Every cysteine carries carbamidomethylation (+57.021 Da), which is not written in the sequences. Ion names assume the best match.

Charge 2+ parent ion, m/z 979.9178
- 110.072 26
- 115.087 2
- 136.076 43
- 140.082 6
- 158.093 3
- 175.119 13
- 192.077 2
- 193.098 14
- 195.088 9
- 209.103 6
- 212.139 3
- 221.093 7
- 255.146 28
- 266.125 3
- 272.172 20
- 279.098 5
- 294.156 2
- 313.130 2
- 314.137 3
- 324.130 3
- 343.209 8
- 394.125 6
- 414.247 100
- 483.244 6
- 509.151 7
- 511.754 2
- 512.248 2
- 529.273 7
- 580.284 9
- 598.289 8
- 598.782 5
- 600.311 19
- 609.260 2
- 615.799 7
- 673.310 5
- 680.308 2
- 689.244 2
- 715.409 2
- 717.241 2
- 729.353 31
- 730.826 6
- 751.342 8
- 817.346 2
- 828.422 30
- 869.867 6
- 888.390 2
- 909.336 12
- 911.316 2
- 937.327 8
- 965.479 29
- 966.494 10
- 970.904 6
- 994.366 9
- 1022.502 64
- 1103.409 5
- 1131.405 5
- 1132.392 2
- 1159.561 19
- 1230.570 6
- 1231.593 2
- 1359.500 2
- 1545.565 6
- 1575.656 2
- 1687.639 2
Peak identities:
175.119	y1
272.172	y2
343.209	y3
414.247	y4
529.273	y5
600.311	y6
729.353	y7
828.422	y8
965.479	y9
483.244	y9^2
1022.502	y10
511.754	y10^2
1159.561	y11
580.284	y11^2
615.799	y12^2
673.310	y13^2
730.826	y14^2
869.867	y16^2
221.093	b2
937.327	b8
994.366	b9
1131.405	b10
158.093	y1-NH3
255.146	y2-NH3
512.248	y5-NH3
193.098	a2
909.336	a8
970.904	p-H2O^2
195.088	HG internal
209.103	AH internal
266.125	AHG internal
279.098	YD internal
294.156	GHV internal
324.130	DAH internal
394.125	YDD internal
509.151	YDDD internal
110.072	imm H
136.076	imm Y
Candidate sequences:
1) GYYDDDAHGHVEADAAPR (0.99)
Modifications: none | Formula: C83H115N25O31 | Theoretical neutral mass: 1957.8191 Da | Backbone bonds with an ion: 15 of 17 | Source protein: Woronin body major protein (hex-1, P87252) | Position in protein: 2-19 | Species: Neurospora crassa | Neutral mass: 1957.821 Da | Stretches of unproven order: G1-Y2, Y3-D4

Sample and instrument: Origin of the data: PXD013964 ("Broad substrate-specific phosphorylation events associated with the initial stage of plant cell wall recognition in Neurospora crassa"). Taxonomy: Neurospora crassa. Protease: trypsin. The mass spectrometer was Q Exactive.